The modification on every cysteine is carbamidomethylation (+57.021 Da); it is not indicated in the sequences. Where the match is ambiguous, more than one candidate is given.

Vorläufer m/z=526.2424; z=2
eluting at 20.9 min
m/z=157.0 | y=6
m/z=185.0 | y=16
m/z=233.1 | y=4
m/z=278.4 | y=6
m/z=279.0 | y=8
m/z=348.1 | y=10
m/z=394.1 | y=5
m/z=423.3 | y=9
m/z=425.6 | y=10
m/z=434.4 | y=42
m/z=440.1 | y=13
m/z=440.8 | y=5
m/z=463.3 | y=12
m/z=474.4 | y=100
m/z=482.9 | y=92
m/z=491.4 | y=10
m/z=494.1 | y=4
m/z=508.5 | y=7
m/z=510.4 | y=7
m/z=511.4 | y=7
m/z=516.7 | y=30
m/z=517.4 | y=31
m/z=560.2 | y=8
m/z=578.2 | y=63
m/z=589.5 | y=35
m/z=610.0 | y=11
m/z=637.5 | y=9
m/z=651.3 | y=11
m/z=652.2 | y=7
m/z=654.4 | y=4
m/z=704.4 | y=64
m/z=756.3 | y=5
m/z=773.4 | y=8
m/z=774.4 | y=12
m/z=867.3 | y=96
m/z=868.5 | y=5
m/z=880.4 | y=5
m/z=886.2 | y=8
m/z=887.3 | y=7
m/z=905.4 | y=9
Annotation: 157.0 [a2] | 185.0 [b2] | 278.4 [y2] | 348.1 [b3] | 434.4 [y7^2] | 463.3 [b4] | 474.4 [y4] | 482.9 [y8^2] | 517.4 [parent-H2O^2] | 560.2 [b5-H2O] | 578.2 [b5] | 589.5 [y5] | 704.4 [y6] | 756.3 [b7-H2O] | 774.4 [b7] | 867.3 [y7] | 868.5 [y7 M+1] | 905.4 [b8]
Shortlist: {"SPYDDPVMK": "99%"}
Modified residues: none
Monoisotopic mass: 1050.4692 Da
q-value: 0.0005
Neutral mass: 1050.470 Da
Order not fixed by the main ion series: P6-V7

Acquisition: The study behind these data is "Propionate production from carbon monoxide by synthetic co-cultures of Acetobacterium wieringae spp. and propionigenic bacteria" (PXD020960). Species in the dataset: Acetobacterium wieringae and Anaerotignum neopropionicum DSM 3847. Recorded for this sample: strain: Acetobacterium wieringae strain JM + Anaerotignum neopropionicum DSM 3847; material: cell pellet; treatment: carbon monoxide with 20 mM acetate; medium: basal medium with 1 mM formate, 0.1 g/L yeast extract, 20 mM acetate, CO/N2/CO2 (50:30:20) headspace; time: day 15; extract: SDS lysate, in-gel trypsin digest; fraction: gel slice 3. Proteins were subjected to digestion with trypsin. The fragmentation method was CID, and the measurements were made on LTQ Orbitrap. The fragment scans are low resolution (about ±0.5 m/z).